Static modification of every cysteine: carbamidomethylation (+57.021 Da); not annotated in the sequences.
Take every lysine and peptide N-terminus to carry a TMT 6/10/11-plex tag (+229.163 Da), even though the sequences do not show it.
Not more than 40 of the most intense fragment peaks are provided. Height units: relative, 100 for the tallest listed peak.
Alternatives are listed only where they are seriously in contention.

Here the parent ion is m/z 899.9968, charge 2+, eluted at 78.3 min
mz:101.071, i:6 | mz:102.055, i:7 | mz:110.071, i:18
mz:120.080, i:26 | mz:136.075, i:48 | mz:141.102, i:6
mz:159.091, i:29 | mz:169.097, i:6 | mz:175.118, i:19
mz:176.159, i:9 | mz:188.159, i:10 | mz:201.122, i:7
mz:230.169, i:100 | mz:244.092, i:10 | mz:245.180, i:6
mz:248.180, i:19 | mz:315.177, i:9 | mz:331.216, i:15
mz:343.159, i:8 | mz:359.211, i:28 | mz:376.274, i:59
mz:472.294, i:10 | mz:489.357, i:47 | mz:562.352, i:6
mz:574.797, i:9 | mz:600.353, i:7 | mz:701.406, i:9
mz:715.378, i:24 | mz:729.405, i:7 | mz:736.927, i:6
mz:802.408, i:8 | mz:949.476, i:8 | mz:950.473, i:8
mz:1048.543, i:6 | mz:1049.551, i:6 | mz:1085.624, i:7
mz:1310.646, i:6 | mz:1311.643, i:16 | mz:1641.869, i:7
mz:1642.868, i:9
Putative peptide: ELQDSFVFDIK
P(correct): 0.99
Other possibilities: -
Modified residues: only the fixed ones | Elemental formula: C78[13C]8H133N15[15N]2O24 | Monoisotopic mass: 1797.9918 Da | Precursor error: -7.1 ppm | Share of listed intensity explained: 57% | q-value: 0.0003 | Protein: GRB2-associated-binding protein 2 (Gab2, Q9Z1S8) | Observed mass: 1797.979 Da | Order taken from the database: F8-D9
Labelled peaks:
mz:101.071, i:6, ion:immonium Q | mz:102.055, i:7, ion:immonium E | mz:110.071, i:18, ion:n/a
mz:120.080, i:26, ion:immonium F | mz:136.075, i:48, ion:n/a | mz:141.102, i:6, ion:n/a
mz:159.091, i:29, ion:n/a | mz:169.097, i:6, ion:n/a | mz:175.118, i:19, ion:n/a
mz:176.159, i:9, ion:n/a | mz:188.159, i:10, ion:n/a | mz:201.122, i:7, ion:n/a
mz:230.169, i:100, ion:whole tag | mz:244.092, i:10, ion:n/a | mz:245.180, i:6, ion:n/a
mz:248.180, i:19, ion:n/a | mz:315.177, i:9, ion:n/a | mz:331.216, i:15, ion:a1
mz:343.159, i:8, ion:n/a | mz:359.211, i:28, ion:b1 | mz:376.274, i:59, ion:y1
mz:472.294, i:10, ion:b2 | mz:489.357, i:47, ion:y2 | mz:562.352, i:6, ion:n/a
mz:574.797, i:9, ion:n/a | mz:600.353, i:7, ion:b3 | mz:701.406, i:9, ion:n/a
mz:715.378, i:24, ion:b4 | mz:729.405, i:7, ion:n/a | mz:736.927, i:6, ion:n/a
mz:802.408, i:8, ion:b5 | mz:949.476, i:8, ion:b6 | mz:950.473, i:8, ion:b6 iso1
mz:1048.543, i:6, ion:b7 | mz:1049.551, i:6, ion:b7 iso1 | mz:1085.624, i:7, ion:n/a
mz:1310.646, i:6, ion:b9 | mz:1311.643, i:16, ion:n/a | mz:1641.869, i:7, ion:n/a
mz:1642.868, i:9, ion:n/a

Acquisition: Sample organism: Mus musculus. Streptavidin pull-down of p110δ-AviTag or control from lysates; in-gel trypsin digestion; TMT10plex labelling; high-pH reversed-phase fractionation; nLC-MS/MS on Q Exactive Plus with HCD. Sample details: material: CD4+ T cell blasts; extract: streptavidin affinity purification; mixed: p110δ-AviTag vs control pull-down, unstimulated vs TCR-stimulated. Enzyme used for proteolysis: trypsin. Instrument: Q Exactive Plus; fragmentation: HCD.